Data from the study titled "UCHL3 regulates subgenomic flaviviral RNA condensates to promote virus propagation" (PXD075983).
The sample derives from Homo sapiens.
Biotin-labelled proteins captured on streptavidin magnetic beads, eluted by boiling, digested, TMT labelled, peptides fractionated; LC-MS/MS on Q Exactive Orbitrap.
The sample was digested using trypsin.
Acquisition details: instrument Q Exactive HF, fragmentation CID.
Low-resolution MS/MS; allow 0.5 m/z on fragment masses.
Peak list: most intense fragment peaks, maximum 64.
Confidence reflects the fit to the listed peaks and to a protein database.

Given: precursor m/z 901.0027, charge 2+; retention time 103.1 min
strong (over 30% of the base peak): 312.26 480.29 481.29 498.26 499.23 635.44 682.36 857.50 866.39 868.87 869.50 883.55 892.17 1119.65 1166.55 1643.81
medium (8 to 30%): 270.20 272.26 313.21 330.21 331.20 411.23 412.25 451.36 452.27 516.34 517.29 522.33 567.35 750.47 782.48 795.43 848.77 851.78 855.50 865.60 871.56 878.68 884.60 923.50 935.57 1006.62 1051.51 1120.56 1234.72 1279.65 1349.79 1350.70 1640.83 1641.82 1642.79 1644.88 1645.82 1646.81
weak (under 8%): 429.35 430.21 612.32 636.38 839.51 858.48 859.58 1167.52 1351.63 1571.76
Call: [+304.2071]-FDDIAGQDLAK[+304.2071]
ID confidence: 0.99
Intensity explained: 38%
Bond coverage: 10 of 10
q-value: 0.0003
From protein: Spastin (SPAST, Q9UBP0)
Location: 341-351
Observed mass: 1799.991 Da
Peak identities: 451.36 -> y1 | 452.27 -> b1 | 522.33 -> y2 | 567.35 -> b2 | 635.44 -> y3 | 636.38 -> y3 M+1 | 682.36 -> b3 | 750.47 -> y4 | 795.43 -> b4 | 866.39 -> b5 | 878.68 -> y5 | 892.17 -> precursor-H2O(2+) | 923.50 -> b6 | 935.57 -> y6 | 1006.62 -> y7 | 1051.51 -> b7 | 1119.65 -> y8 | 1120.56 -> y8 M+1 | 1166.55 -> b8 | 1167.52 -> b8 M+1 | 1234.72 -> y9 | 1279.65 -> b9 | 1349.79 -> y10 | 1350.70 -> b10 | 1351.63 -> b10 M+1